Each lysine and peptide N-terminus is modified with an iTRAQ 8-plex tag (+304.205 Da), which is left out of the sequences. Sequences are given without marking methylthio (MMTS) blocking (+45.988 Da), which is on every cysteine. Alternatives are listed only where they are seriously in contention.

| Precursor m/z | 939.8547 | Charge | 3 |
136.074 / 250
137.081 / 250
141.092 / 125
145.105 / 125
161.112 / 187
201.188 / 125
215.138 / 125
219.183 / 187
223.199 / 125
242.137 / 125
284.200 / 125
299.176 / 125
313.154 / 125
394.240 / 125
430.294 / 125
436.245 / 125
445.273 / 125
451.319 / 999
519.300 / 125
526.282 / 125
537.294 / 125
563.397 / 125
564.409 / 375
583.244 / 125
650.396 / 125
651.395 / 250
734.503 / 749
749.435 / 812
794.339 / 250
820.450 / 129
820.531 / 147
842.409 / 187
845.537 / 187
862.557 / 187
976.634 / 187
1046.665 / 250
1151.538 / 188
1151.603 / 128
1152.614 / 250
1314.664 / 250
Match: MTLVASEDYGDTLAAIQGLLK, good
Modifications: only the fixed ones; Elemental formula: C111[13C]14H209N29[15N]2O39S; Error: -1.1 ppm; Bonds covered: 9 of 20; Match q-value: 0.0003; Order not shown by the fragments: V4-D8, G10-I16, G18-L19
Peak annotations: 136.074 Y immonium, 215.138 TL internal, 284.200 LVA internal, 436.245 b1, 451.319 y1, 519.300 b2-H2O, 537.294 b2, 564.409 y2, 650.396 b3, 734.503 y4, 845.537 y5-NH3, 862.557 y5, 1151.603 b8, 1314.664 b9

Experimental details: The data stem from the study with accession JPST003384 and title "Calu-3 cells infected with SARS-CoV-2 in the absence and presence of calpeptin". The analysed material came from Homo sapiens. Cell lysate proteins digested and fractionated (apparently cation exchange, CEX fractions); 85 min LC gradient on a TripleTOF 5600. Experimental condition: strain: Calu-3; material: cells. Digestion of the proteins employed trypsin. Note that the instrument was TripleTOF 5600.